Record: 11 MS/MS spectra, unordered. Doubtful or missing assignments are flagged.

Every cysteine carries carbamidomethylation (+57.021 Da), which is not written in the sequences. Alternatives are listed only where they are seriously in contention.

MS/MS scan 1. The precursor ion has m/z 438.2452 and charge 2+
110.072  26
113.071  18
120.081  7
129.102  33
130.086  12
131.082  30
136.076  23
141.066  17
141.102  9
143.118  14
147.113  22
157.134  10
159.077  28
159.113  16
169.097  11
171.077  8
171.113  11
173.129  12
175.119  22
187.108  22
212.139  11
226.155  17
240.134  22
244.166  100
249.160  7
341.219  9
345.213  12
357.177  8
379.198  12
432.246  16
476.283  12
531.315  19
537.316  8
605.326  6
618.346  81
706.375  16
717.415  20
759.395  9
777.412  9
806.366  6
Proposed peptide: GTVSVSTPK - 0.99
Calculated monoisotopic mass: 874.4760 Da; Protein match: Nucleolar protein dao-5 isoform X2 (LOC118281650, A0A9R0DK77)
Marked peaks: y1-H2O = 129.10 | y1-NH3 = 130.09 | a2 = 131.08 | b2-H2O = 141.07 | y1 = 147.11 | b2 = 159.08 | internal VS-CO = 159.11 | internal VS-H2O = 169.10 | internal VS = 187.11 | y2-H2O = 226.16 | b3-H2O = 240.13 | y2 = 244.17 | y3 = 345.21 | y4 = 432.25 | y5 = 531.32 | y6 = 618.35 | y7 = 717.42

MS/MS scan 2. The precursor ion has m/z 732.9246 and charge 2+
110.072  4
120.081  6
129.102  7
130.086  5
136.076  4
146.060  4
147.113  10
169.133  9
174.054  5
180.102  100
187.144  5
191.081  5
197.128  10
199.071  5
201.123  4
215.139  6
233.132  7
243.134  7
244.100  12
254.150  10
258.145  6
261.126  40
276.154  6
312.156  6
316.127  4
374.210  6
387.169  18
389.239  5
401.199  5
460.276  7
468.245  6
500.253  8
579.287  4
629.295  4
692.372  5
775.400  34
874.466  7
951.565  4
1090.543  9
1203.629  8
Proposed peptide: no confident match

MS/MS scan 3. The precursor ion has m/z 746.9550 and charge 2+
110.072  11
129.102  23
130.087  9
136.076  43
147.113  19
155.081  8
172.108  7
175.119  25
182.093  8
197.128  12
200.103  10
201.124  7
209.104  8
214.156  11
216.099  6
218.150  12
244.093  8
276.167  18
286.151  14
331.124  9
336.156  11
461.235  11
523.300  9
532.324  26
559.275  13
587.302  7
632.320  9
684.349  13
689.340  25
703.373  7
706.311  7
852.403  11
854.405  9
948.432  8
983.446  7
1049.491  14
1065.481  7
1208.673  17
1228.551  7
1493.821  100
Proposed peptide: unassigned

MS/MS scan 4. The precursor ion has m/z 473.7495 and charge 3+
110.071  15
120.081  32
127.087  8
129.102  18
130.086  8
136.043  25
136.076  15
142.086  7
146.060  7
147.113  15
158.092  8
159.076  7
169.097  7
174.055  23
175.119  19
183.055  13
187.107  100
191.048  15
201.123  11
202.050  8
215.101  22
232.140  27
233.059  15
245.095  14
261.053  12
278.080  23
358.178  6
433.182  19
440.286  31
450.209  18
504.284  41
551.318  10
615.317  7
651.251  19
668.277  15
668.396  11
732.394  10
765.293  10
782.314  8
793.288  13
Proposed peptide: no peptide assigned

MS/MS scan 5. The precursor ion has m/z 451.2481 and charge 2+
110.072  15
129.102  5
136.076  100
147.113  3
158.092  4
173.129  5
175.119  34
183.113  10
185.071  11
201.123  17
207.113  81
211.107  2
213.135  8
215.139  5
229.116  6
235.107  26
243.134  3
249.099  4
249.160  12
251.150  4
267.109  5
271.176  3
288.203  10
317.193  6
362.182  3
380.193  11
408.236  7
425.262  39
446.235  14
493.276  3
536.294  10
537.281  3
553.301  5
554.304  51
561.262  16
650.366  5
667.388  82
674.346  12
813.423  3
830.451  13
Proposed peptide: AYLEHLR - 0.99
Calculated monoisotopic mass: 900.4818 Da; Protein match: SFRICE_007223 (SFRICE_007223, A0A2H1VJ85)
Marked peaks: imm. H = 110.07 | imm. Y = 136.08 | y1-NH3 = 158.09 | y1 = 175.12 | a2 = 207.11 | internal LE-CO = 215.14 | b2 = 235.11 | internal LE = 243.13 | internal EH-H2O = 249.10 | internal HL = 251.15 | internal EH = 267.11 | y2-NH3 = 271.18 | y2 = 288.20 | internal LEH-H2O = 362.18 | internal LEH = 380.19 | y3-NH3 = 408.24 | y3 = 425.26 | internal LEHL = 493.28 | y4-H2O = 536.29 | y4-NH3 = 537.28 | y4 = 554.30 | y5-NH3 = 650.37 | y5 = 667.39 | y6-NH3 = 813.42 | y6 = 830.45

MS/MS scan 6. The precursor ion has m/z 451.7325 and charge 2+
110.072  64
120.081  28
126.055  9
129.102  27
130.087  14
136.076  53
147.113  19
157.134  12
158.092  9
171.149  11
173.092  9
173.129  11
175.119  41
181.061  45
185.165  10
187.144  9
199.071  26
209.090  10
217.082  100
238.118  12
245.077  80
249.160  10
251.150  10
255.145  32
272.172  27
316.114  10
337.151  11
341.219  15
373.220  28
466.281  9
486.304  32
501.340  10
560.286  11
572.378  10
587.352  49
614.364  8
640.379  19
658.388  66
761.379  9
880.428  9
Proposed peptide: DEATLTPR - 0.98
Calculated monoisotopic mass: 901.4505 Da
Marked peaks: y1-NH3 = 158.09 | internal AT = 173.09 | y1 = 175.12 | a2 = 217.08 | b2 = 245.08 | y2-NH3 = 255.15 | y2 = 272.17 | b3 = 316.11 | y3 = 373.22 | y4 = 486.30 | y5 = 587.35 | y6-H2O = 640.38 | y6 = 658.39

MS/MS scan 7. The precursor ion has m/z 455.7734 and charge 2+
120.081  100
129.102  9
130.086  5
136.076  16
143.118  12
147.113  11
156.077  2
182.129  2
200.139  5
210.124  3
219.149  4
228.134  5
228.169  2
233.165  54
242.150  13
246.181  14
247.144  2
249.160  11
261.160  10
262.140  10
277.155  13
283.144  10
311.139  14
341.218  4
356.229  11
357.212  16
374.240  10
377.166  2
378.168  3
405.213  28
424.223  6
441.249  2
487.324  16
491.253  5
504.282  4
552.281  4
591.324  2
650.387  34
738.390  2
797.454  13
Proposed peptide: LFYLQVK - 0.85; alternatively IFYIQVK - 0.05
Calculated monoisotopic mass: 909.5324 Da
Marked peaks (best match): imm. F = 120.08 | y1-H2O = 129.10 | y1-NH3 = 130.09 | imm. Y = 136.08 | y1 = 147.11 | internal QV-CO = 200.14 | internal QV = 228.13 | y2-H2O = 228.17 | a2 = 233.17 | internal LQ = 242.15 | y2 = 246.18 | internal YL-CO = 249.16 | b2 = 261.16 | internal YL = 277.16 | internal FY-CO = 283.14 | internal FY = 311.14 | internal LQV = 341.22 | y3-H2O = 356.23 | y3-NH3 = 357.21 | y3 = 374.24 | internal YLQ = 405.21 | b3 = 424.22 | y4 = 487.32 | internal YLQV = 504.28 | internal FYLQ = 552.28 | y5 = 650.39 | y6 = 797.45

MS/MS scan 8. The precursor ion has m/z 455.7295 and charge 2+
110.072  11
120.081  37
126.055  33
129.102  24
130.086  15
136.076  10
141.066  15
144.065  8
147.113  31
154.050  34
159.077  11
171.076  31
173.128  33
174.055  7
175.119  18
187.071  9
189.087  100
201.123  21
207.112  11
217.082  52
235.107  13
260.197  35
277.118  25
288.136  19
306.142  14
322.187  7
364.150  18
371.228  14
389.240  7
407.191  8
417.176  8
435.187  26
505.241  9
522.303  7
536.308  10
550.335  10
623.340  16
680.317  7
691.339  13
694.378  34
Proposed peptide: no reliable match

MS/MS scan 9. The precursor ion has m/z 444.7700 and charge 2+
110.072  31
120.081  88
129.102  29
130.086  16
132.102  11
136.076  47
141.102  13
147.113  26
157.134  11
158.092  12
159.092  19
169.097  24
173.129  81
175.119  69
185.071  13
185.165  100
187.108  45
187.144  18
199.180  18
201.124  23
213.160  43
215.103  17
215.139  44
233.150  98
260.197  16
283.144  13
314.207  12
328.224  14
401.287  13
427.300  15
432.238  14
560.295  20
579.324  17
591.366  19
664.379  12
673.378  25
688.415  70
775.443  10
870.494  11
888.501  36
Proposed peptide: none found

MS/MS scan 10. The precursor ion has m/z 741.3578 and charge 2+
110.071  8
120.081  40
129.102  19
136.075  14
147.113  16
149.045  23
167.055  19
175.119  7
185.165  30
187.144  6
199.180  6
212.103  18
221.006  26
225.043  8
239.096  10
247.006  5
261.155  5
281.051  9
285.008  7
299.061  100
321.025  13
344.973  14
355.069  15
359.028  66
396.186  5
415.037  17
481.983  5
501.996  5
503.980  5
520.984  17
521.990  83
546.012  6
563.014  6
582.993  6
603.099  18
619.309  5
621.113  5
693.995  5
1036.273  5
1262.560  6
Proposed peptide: no reliable match

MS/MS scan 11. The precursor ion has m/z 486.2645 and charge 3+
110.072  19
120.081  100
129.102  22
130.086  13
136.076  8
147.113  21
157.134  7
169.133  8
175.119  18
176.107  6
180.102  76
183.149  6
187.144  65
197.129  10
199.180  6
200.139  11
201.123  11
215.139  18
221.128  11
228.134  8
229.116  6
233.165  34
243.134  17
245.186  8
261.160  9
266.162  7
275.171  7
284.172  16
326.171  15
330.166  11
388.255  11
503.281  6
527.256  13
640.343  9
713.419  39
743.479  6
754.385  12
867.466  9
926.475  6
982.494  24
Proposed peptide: LFTIDLNINEHK - 0.99
Calculated monoisotopic mass: 1455.7722 Da
Marked peaks: imm. H = 110.07 | imm. F = 120.08 | y1-H2O = 129.10 | y1-NH3 = 130.09 | y1 = 147.11 | a2 = 233.17 | b2 = 261.16 | y2-H2O = 266.16 | y2 = 284.17 | internal TID = 330.17 | y4 = 527.26 | y5 = 640.34 | y6 = 754.39 | y7 = 867.47 | y8 = 982.49

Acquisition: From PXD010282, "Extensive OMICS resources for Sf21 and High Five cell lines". Organisms in this study: Spodoptera frugiperda and Trichoplusia ni. Proteins were proteolysed with trypsin. Fragment peaks have been charge-reduced to 1+ wherever their charge could be determined.